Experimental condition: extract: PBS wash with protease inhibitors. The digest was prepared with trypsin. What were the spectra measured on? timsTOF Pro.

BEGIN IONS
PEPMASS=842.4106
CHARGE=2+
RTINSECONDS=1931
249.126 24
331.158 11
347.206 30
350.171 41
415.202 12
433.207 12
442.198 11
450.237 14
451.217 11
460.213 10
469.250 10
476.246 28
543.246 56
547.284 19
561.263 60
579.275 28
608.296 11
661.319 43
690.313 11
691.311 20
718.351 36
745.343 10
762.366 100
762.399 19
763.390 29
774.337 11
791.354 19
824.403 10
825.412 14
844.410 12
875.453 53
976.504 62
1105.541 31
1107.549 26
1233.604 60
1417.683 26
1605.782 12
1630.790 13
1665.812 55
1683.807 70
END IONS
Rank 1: TFTTQETITNAETAR (0.99)
Mods: none; Calculated monoisotopic mass: 1682.8111 Da; Explained intensity: 70%; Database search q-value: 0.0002
Interpreted peaks: y3 347.206, y4 476.246, y5 547.284, y6 661.319, y7 762.366, y8 875.453, y9 976.504, y10 1105.541, y11 1233.604, y13²⁺ 718.351, b2 249.126, b3 350.171, b4 451.217, b5 579.275, y7-NH3 745.343, y11-H2O²⁺ 608.296, y13-H2O 1417.683, b4-H2O 433.207, b5-H2O 561.263, b6-H2O 690.313, b7-H2O 791.354, precursor 1683.807, int. TTQ 331.158